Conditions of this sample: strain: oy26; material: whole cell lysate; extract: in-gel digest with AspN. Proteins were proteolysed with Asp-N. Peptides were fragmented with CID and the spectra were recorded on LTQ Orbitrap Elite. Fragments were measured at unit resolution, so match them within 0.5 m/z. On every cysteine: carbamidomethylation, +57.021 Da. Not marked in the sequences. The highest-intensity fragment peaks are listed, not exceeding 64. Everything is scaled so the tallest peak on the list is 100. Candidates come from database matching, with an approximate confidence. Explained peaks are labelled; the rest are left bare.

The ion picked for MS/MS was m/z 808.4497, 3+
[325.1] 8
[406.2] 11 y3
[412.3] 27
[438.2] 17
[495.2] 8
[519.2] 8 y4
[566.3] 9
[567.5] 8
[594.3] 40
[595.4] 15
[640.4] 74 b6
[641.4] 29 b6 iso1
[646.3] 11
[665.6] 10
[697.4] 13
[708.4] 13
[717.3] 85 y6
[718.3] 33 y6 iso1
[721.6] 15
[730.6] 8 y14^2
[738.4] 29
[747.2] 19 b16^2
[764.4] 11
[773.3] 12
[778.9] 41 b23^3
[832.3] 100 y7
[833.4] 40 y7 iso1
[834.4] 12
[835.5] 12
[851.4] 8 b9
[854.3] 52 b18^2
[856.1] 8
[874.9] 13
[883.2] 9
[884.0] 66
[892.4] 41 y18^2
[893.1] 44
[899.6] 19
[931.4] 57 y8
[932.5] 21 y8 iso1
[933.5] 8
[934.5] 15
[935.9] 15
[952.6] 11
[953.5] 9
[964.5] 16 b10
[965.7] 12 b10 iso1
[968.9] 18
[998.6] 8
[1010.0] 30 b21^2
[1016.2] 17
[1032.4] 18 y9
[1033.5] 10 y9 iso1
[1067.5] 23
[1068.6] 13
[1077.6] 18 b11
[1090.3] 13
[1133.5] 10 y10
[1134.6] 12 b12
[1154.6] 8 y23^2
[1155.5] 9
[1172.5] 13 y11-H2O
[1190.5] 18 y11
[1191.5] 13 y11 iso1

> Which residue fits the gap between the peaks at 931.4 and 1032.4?
The spacing comes out at 101.0. That corresponds to threonine (T), residue mass 101.0.

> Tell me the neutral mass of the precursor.
That works out to 2422.327 Da: (m/z − 1.00728) × 3.

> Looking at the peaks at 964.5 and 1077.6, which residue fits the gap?
Delta = 113.1; match: leucine or isoleucine (L/I) (residue mass 113.1).

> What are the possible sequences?
DLKIAVPGGLIGVGTTVDPTLCRA
Confidence: high